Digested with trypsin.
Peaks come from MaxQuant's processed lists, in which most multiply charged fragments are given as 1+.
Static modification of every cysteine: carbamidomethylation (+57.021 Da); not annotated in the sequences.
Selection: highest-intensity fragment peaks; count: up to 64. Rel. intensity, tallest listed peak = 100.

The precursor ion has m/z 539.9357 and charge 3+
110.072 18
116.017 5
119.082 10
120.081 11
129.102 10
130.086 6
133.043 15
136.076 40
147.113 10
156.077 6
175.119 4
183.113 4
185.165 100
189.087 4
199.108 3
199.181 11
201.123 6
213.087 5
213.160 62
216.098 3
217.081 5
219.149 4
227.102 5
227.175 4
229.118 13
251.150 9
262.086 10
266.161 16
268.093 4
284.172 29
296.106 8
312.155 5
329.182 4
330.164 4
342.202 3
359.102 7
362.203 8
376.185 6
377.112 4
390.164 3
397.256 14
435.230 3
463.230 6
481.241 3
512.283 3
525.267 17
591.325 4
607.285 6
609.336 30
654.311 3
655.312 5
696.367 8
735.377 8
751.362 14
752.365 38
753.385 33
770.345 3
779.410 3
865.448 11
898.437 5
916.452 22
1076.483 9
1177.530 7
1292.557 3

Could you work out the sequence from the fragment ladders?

The precursor at m/z 539.9357, charge 3+, has a neutral mass of 1616.785 Da.

y series, C-terminal end first, starting from the mass of water plus a proton (19.018):
y1 147.113: +128.095 = K
y2 284.172: +137.059 = H
y3 397.256: +113.084 = L/I
y4 512.283: +115.027 = D
y5 609.336: +97.053 = P
y6 696.367: +87.031 = S
y7 753.385: +57.018 = G
y8 916.452: +163.067 = Y
y9 1076.483: +160.031 = C(+57.02)
y10 1177.530: +101.047 = T
y11 1292.557: +115.027 = D
From the last y ion up to MH+: 325.24 = a stretch of undetermined residues

The steps fix <gap 325.24>DTCYGSPDLHK, where a mass stands for residues that they leave open. L stands for leucine or isoleucine, which have the same mass.

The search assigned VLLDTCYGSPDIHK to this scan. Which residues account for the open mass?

325.24 = VLL (calculated 325.237)
The whole peptide comes to 1616.787 Da, against 1616.785 measured.

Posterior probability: 99%
Marked peaks: 147.11 (y1 +K) | 284.17 (y2 +H) | 397.26 (y3 +I) | 512.28 (y4 +D) | 609.34 (y5 +P) | 696.37 (y6 +S) | 753.39 (y7 +G) | 916.45 (y8 +Y) | 1076.48 (y9 +C) | 1177.53 (y10 +T) | 1292.56 (y11 +D) | 213.16 (b2 +VL) | 129.10 (y1-H2O) | 130.09 (y1-NH3) | 266.16 (y2-H2O) | 591.33 (y5-H2O) | 735.38 (y7-H2O) | 898.44 (y8-H2O) | 185.17 (a2) | 189.09 (internal DT-CO) | 199.18 (internal LL-CO) | 201.12 (internal LD-CO) | 213.09 (internal PD) | 217.08 (internal DT) | 227.18 (internal LL) | 229.12 (internal LD) | 251.15 (internal IH) | 262.09 (internal TC) | 312.16 (internal LDT-H2O) | 330.16 (internal LDT) | 342.20 (internal LLD) | 359.10 (internal DTC-H2O) | 377.11 (internal DTC) | 463.23 (internal PDIH) | 110.07 (imm. H) | 133.04 (imm. C(cam)) | 136.08 (imm. Y)